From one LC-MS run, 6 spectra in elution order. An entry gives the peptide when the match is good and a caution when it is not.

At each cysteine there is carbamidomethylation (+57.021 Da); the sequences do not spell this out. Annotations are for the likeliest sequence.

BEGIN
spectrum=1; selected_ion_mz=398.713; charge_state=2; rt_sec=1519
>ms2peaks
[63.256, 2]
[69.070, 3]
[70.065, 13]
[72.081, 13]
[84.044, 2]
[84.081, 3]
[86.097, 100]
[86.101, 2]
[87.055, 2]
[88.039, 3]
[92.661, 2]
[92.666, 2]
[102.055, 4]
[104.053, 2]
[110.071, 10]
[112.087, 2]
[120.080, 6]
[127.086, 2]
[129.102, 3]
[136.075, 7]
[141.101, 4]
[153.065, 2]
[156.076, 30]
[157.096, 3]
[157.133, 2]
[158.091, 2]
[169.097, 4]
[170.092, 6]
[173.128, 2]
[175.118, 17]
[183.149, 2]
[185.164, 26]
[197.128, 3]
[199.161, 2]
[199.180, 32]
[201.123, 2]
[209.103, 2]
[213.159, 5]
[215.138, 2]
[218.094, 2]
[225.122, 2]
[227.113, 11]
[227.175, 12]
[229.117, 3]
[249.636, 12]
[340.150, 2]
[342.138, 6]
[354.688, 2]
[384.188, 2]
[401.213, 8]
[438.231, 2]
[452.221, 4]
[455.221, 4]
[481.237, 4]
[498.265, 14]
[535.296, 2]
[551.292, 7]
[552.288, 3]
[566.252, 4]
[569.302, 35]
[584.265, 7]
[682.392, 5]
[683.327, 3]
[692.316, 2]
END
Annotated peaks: 72.081: imm. V, 84.044: imm. E-H2O, 86.097: imm. L/I, 88.039: imm. D, 102.055: imm. E, 110.071: imm. H, 156.076: y1+, 185.164: a2+, 201.123: int VE-CO, 209.103: y2-H2O+, 213.159: b2+, 227.113: y2+, 229.117: int VE, 342.138: y3+, 455.221: y4+, 566.252: y5-H2O+, 584.265: y5+, 683.327: y6+
Best match: IVEIDAH, very high
Calculated mass: 795.4127 Da; Bond coverage: 6 of 6; Taxon: Homo sapiens

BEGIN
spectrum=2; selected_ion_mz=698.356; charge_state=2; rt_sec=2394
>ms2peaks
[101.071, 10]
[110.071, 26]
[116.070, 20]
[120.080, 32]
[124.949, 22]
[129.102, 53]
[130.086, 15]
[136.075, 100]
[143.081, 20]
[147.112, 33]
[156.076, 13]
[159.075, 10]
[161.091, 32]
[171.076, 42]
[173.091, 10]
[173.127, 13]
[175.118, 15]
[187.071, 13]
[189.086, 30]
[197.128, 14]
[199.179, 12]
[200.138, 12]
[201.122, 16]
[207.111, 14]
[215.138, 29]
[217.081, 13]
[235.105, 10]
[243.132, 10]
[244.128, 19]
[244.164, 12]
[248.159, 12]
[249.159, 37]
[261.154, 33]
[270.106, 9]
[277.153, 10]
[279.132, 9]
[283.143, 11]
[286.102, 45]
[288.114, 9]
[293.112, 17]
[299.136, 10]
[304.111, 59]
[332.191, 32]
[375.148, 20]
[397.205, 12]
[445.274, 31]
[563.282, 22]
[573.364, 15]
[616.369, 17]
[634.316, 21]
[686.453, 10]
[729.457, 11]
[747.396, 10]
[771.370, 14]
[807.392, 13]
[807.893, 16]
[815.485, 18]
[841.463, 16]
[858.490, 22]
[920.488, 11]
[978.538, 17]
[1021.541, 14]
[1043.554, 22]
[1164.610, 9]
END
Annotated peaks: 129.102: y1-H2O+, 130.086: y1-NH3+, 136.075: imm. Y, 147.112: y1+, 159.075: int DA-CO, 161.091: a2+, 171.076: b2-H2O+, 187.071: int DA, 189.086: b2+, 207.111: int AY-CO, 215.138: int EL-CO, 217.081: int TD, 235.105: int AY, 243.132: int EL, 244.128: y2-NH3+, 261.154: y2+, 270.106: int TDA-H2O, 286.102: b3-H2O+, 288.114: int TDA, 293.112: int YE, 304.111: b3+, 332.191: y3+, 375.148: b4+, 445.274: y4+, 616.369: y5+, 729.457: y6+, 858.490: y7+
Best match: STDAYELK[Carbamyl]IANK, high
Calculated mass: 1394.7042 Da; Bond coverage: 10 of 11

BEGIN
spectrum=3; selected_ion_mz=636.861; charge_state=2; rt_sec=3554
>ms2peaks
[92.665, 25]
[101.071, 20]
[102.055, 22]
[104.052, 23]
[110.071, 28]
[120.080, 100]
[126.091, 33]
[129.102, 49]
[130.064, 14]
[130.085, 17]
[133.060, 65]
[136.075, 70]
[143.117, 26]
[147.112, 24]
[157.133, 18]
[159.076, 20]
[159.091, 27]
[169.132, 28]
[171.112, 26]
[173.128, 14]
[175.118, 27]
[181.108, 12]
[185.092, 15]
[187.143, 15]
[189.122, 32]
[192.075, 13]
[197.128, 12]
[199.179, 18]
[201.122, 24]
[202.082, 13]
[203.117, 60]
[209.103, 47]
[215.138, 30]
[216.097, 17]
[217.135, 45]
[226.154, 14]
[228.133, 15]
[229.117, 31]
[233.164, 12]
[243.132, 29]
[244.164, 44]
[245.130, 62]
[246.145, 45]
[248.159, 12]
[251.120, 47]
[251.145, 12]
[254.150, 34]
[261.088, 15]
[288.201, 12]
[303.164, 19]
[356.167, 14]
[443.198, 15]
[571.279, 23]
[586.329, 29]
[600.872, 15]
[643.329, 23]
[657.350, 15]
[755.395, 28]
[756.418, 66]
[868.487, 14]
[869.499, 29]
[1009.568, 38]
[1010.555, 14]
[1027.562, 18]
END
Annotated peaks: 101.071: imm. Q, 102.055: imm. E, 133.060: y1+, 228.133: y2-H2O+, 229.117: y2-NH3+, 246.145: y2+, 643.329: b6+, 756.418: b7+, 869.499: b8+, 1009.568: b10-H2O+, 1010.555: b10-NH3+, 1027.562: b10+
Best match: KQSLGELIGTLN, high
Calculated mass: 1271.7085 Da; Bond coverage: 5 of 11; Taxon: Homo sapiens

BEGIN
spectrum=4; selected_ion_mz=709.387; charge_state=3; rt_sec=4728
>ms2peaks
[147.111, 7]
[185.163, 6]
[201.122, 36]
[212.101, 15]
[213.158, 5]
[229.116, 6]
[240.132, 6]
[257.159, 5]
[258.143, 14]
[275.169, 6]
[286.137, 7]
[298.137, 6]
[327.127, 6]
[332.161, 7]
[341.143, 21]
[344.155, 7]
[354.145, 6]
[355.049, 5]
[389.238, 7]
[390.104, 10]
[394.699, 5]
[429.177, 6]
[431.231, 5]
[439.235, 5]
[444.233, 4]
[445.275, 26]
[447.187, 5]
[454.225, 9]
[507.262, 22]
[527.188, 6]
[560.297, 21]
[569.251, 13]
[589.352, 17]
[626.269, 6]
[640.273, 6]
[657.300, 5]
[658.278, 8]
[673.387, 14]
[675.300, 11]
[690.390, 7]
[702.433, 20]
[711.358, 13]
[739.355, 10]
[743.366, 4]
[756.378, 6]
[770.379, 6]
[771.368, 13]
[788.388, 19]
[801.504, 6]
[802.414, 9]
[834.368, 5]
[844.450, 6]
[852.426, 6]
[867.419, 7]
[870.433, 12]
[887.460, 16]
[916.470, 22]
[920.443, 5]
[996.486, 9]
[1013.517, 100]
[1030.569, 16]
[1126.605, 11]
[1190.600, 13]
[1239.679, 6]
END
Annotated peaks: 147.111: y1+, 185.163: int IV-CO, 201.122: int LS, 212.101: b2-NH3+, 213.158: int IV, 229.116: int DL, 257.159: y2-H2O+, 258.143: y2-NH3+, 275.169: y2+, 286.137: int IDG, 327.127: b3-NH3+, 332.161: int LSM, 341.143: int PNE, 344.155: b3+, 394.699: b7++, 431.231: int SMIV, 444.233: b8++, 445.275: y4+, 447.187: int DLSM, 454.225: int LPNE, 507.262: y9++, 560.297: y5+, 569.251: int PNEID, 626.269: int PNEIDG, 657.300: b6-H2O+, 658.278: b6-NH3+, 673.387: y6+, 675.300: b6+, 770.379: b7-H2O+, 771.368: b7-NH3+, 788.388: b7+, 802.414: y7+, 870.433: b8-NH3+, 887.460: b8+, 916.470: y8+, 996.486: y9-NH3+, 1013.517: y9+, 1126.605: y10+, 1239.679: y11+
Best match: GK[Carbamyl]DLSMIVLLPNEIDGLQK, low; or [Carbamyl]-GKDLSMIVLLPNEIDGLQK, low
Too few site-determining ions to place the modification firmly.

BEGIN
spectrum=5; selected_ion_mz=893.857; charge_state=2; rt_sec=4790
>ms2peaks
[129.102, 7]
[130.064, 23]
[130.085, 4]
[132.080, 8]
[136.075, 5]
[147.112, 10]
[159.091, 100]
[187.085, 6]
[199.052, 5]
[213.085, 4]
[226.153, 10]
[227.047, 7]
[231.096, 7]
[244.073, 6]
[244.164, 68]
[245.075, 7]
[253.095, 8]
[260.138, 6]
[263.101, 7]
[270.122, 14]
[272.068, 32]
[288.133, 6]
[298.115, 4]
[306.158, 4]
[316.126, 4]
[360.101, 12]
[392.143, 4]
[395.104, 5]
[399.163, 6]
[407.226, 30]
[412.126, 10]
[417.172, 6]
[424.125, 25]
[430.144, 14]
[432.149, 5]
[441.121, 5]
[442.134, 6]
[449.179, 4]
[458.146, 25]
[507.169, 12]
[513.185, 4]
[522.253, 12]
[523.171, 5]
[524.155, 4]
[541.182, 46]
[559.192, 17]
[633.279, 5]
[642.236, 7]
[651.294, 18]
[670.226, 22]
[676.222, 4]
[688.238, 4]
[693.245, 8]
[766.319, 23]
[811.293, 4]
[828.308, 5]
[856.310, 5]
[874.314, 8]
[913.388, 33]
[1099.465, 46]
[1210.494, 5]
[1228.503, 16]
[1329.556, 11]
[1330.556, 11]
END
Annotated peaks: 129.102: y1-H2O+, 130.085: y1-NH3+, 136.075: imm. Y, 147.112: y1+, 159.091: imm. W, 213.085: int TE-H2O, 226.153: y2-H2O+, 231.096: int TE, 244.073: a2+, 244.164: y2+, 245.075: int DE, 260.138: int WT-CO, 263.101: int FD, 270.122: int Q[Ammonia-loss]W-CO, 272.068: b2+, 288.133: int WT, 298.115: int Q[Ammonia-loss]W, 316.126: int EW, 360.101: int DED, 392.143: int FDE, 399.163: int Q[Ammonia-loss]WT, 407.226: y3+, 417.172: int WTE, 441.121: b3-NH3+, 449.179: int WFD, 458.146: b3+, 507.169: int FDED, 522.253: y4+, 541.182: b4-H2O+, 559.192: b4+, 633.279: y5-H2O+, 651.294: y5+, 670.226: b5-H2O+, 688.238: b5+, 766.319: y6+, 856.310: b6-H2O+, 874.314: b6+, 913.388: y7+, 1099.465: y8+, 1210.494: y9-H2O+, 1228.503: y9+, 1329.556: y10+, 1330.556: y10+ iso1
Best match: CQ[Ammonia-loss]WTEWFDEDYPK, moderate

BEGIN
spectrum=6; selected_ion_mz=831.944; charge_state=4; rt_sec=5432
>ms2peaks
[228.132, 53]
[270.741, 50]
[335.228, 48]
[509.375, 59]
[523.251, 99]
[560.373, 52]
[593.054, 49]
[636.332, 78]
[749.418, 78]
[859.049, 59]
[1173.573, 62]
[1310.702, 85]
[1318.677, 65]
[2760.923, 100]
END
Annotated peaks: 523.251: y4+, 636.332: y5+, 749.418: y6+
Best match: SIVDYKPNLDLLEQQHQLIQEALIFDNK, low

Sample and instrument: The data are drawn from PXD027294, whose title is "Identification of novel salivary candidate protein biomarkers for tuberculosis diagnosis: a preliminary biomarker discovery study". Sample from Homo sapiens. Sample details: material: saliva. Protein digestion was performed with trypsin. Setup: Q Exactive, HCD.